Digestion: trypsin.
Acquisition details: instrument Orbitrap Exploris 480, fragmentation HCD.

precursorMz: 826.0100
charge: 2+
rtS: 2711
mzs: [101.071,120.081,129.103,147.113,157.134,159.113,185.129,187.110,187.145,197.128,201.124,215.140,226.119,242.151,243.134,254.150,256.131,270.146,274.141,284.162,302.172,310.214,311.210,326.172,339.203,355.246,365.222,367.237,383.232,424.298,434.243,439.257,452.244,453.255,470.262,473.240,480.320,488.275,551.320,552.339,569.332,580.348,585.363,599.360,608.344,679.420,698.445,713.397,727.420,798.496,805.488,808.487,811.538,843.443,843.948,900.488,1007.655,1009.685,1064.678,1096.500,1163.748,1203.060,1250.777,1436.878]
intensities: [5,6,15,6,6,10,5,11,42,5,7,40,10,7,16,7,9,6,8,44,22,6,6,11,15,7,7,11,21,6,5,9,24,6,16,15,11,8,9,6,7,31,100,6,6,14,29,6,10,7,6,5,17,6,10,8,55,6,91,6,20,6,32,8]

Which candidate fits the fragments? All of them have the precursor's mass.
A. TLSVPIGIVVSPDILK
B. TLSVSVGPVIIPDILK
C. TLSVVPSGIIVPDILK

B

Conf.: 99%
Fragment annotation:
| m/z | ion |
|---|---|
| 585.363 | y5 |
| 1064.678 | y10 |
| 1007.655 | y9 |
| 284.162 | b3-18 |
| 187.145 | a2 |
| 215.140 | b2 |
| 1250.777 | y12 |
| 698.445 | y6 |
| 302.172 | b3 |
| 383.232 | b4-18 |
| 1163.748 | y11 |
| 811.538 | y7 |
| 470.262 | b5-18 |
| 129.103 | y1-18 |
| 326.172 | internal-IPD |
| 367.237 | internal-GPVI |
| 187.110 | internal-SV |
| 159.113 | internal-SV-28 |
| 439.257 | internal-IIPD |
| 256.131 | internal-SVS-18 |
| 274.141 | internal-SVS |
| 1436.878 | y14 |
| 488.275 | b5 |
| 254.150 | internal-VGP |
| 201.124 | internal-LS |
| 569.332 | b6-18 |
| 310.214 | internal-PVI |
| 147.113 | y1 |
| 197.128 | b2-18 |